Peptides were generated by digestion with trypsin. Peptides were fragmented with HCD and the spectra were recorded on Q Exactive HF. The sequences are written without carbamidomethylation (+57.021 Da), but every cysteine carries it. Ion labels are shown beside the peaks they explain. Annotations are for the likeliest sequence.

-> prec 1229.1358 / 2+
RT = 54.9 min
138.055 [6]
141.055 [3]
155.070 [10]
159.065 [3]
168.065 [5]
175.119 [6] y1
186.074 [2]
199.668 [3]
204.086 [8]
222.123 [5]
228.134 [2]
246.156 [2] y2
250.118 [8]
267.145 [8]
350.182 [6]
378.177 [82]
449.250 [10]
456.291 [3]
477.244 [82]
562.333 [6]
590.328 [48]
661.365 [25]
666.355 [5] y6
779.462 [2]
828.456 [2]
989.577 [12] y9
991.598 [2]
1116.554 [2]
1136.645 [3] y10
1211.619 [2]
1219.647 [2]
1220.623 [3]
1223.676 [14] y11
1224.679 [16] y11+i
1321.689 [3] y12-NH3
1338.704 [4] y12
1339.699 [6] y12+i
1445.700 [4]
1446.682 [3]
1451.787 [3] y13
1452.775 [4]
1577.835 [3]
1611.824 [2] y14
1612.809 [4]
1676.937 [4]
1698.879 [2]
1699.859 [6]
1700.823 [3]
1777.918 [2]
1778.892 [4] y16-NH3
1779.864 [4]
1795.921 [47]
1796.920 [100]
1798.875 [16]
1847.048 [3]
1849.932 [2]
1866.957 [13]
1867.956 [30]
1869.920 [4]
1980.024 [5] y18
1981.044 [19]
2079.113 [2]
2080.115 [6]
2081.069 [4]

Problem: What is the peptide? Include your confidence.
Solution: IHQVLAPSCLDSFPLLSAYVAR
P(correct): 0.90
Competing matches: none found

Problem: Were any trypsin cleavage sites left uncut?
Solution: None present.

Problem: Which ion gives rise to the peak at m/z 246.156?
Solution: m/z 246.156 represents y2, namely the last 2 residues (AR), charge 1+.